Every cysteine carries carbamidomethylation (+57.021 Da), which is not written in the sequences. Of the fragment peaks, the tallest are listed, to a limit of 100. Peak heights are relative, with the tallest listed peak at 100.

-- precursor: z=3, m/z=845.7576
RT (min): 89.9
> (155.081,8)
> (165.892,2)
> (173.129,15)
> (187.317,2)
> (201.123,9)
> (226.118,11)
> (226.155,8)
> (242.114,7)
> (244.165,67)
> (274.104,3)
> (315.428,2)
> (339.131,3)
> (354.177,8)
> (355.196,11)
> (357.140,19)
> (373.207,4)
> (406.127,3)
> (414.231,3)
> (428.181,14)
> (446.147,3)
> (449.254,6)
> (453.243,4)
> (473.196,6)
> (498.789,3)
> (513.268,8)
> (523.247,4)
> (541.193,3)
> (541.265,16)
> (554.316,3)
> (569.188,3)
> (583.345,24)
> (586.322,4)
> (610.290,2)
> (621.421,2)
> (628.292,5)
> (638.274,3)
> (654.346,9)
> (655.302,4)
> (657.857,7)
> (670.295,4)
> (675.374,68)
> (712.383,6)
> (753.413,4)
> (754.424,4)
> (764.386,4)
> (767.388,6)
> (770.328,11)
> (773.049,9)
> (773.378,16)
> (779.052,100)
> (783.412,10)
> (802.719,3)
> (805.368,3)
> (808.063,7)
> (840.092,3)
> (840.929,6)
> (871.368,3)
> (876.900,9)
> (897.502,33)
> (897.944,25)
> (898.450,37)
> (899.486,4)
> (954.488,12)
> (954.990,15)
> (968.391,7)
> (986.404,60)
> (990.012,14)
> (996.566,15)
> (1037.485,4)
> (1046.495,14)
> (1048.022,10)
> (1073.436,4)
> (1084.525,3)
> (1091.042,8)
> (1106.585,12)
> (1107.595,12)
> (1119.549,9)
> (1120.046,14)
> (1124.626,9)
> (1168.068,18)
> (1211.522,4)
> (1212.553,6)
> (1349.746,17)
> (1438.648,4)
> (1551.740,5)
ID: LSPGSDAINDTDPQQVGKEPLEPK (99%)
PTMs: none; Formula: C108H175N29O41; Theoretical neutral mass: 2534.2500 Da; Protein match: Probable 2,3-bisphosphoglycerate-independent phosphoglycerate mutase (apgM, O66820); Position in protein: 172-195; Protein's organism: Aquifex aeolicus; Observed mass: 2534.251 Da
Fragment annotation: 779.052 y22(3+), 675.374 y12(2+), 244.165 y2, 898.450 y16(2+) M+1, 897.502 y8, 897.944 y16(2+), 583.345 y5, 357.140 internal PGSD, 1168.068 y22(2+), 1349.746 y12, 541.265 internal PGSDAI, 954.990 y17(2+) M+1, 173.129 a2, 996.566 y9, 1120.046 y21(2+) M+1, 990.012 y18(2+), 1107.595 y10-NH3, 954.488 y17(2+), 226.118 internal PQ, 355.196 b4, 783.412 y14(2+), 201.123 b2, 1124.626 y10, 1119.549 y21(2+), 1091.042 y20(2+), 155.081 internal PG, 226.155 y2-H2O, 354.177 internal PQQ, 242.114 internal SPG, 808.063 y23(3+), 712.383 y6, 840.929 y15(2+), 449.254 y8(2+), 628.292 b7, 453.243 internal PQQV, 373.207 y3, 498.789 y9(2+), 840.092 p-NH3(3+), 274.104 internal SDA, 414.231 internal VGKE, 610.290 b7-H2O

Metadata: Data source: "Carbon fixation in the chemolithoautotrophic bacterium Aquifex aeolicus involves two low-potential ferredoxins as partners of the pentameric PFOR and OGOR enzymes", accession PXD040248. Sample species: Aquifex aeolicus. The sample: strain: VF5; material: cells; medium: SME mineral medium with thiosulfate under H2/CO2; time: late exponential phase; extract: total protein extract (5% SDS), S-Trap digestion. The digesting enzyme was trypsin. Instrument = Q Exactive; fragmentation = HCD.